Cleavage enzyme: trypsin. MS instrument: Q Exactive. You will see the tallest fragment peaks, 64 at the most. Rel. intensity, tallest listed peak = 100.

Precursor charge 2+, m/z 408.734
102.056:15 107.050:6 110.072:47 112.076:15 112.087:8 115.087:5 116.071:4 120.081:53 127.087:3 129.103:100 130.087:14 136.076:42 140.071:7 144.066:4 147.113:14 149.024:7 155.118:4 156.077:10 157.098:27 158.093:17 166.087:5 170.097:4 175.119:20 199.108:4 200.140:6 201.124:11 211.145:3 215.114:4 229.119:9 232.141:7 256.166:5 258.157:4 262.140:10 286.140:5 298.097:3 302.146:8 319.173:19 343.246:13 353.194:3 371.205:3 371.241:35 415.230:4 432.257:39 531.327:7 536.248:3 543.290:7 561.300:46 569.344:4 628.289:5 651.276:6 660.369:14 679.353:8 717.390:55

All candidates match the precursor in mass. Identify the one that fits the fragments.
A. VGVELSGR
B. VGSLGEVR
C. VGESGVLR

A

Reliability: confident
Ions assigned: 102.056 imm(E), 112.087 imm(R-NH3), 129.103 a2, 157.098 b2, 158.093 y1-NH3, 175.119 y1, 201.124 internal LS, 215.114 y2-NH3, 229.119 internal VE, 232.141 y2, 256.166 b3, 286.140 internal GVE, 302.146 y3-NH3, 319.173 y3, 415.230 y4-NH3, 432.257 y4, 543.290 y5-H2O, 561.300 y5, 660.369 y6, 717.390 y7